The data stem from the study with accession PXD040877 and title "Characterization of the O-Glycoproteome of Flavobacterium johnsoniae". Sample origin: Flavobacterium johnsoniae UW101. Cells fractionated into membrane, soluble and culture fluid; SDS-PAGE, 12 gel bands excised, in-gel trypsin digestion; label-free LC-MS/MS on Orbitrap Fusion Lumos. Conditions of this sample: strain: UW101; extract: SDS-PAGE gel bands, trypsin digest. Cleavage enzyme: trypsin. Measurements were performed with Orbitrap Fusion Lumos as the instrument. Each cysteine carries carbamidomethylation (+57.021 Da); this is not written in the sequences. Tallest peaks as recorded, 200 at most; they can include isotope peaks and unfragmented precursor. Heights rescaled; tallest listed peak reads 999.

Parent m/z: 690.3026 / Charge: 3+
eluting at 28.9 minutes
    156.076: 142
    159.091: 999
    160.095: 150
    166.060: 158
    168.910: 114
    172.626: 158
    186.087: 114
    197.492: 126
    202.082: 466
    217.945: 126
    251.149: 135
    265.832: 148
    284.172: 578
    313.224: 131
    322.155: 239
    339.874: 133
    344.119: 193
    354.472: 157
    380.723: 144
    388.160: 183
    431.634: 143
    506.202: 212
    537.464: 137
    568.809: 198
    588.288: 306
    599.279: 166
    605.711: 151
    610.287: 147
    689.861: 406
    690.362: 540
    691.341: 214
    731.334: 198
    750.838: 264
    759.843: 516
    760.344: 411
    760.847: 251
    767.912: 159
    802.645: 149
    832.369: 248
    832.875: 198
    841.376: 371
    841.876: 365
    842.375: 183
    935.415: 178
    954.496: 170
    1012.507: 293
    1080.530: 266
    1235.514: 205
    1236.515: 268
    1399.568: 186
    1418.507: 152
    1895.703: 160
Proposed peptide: SNWYGGNDYGDKLAEDHK, fairly confident
Molecular formula: C90H125N25O32 | Calculated monoisotopic mass: 2067.8922 Da | Share of listed intensity explained: 52% | Protein: Small ribosomal subunit protein uS3 (rpsC, A5FMZ4) | Residues: 20-37 | Species: Flavobacterium johnsoniae | Measured neutral mass: 2067.886 Da | Specificity: one end was not made by the enzyme | Order not fixed by the main ion series: S1-N2, G6-D8, G10-L13, A14-D16, H17-K18
Ions assigned: 159.091 (W immonium); 160.095 (W immonium 13C); 202.082 (b2+); 284.172 (y2+); 313.224 (internal KLA); 344.119 (internal GGND); 388.160 (b3+); 588.288 (y10++); 599.279 (y5+); 731.334 (y13++); 750.838 (y14-H2O++); 759.843 (y14++); 760.344 (y14++ 13C); 760.847 (y14++ 13C2); 832.369 (y15-H2O++); 832.875 (y15-H2O++ 13C); 841.376 (y15++); 841.876 (y15++ 13C); 842.375 (y15++ 13C2); 1012.507 (y9+)